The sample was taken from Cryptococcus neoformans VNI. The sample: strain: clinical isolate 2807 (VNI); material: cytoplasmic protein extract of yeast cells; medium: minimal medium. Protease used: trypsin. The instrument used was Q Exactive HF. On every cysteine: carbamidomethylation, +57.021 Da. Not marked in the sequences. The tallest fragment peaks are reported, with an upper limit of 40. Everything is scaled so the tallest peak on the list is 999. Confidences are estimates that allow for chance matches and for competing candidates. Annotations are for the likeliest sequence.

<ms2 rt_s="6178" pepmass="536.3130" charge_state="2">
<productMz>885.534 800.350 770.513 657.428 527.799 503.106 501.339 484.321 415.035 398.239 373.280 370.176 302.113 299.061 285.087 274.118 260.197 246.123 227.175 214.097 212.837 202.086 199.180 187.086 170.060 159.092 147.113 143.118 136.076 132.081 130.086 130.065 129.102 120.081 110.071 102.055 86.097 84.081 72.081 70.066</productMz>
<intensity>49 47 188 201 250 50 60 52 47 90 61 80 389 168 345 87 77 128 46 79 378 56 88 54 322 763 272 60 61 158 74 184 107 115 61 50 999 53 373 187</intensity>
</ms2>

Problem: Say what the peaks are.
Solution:
* 147.113 = y(1) +K
* 260.197 = y(2) +I
* 373.280 = y(3) +L
* 501.339 = y(4) +Q
* 657.428 = y(6) +GV
* 770.513 = y(7) +L
* 885.534 = y(8) +D
* 302.113 = b(2) +WD
* 129.102 = y(1)-H2O
* 130.086 = y(1)-NH3
* 274.118 = a(2)
* 527.799 = p-NH3²⁺
* 199.180 = LI-CO internal
* 227.175 = LI internal
* 398.239 = LGVQ internal
* 72.081 = immonium V
* 84.081 = immonium K-NH3
* 86.097 = immonium L/I
* 159.092 = immonium W

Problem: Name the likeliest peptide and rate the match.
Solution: WDLGVQLIK
Confidence: 99%
Alternative assignments: none close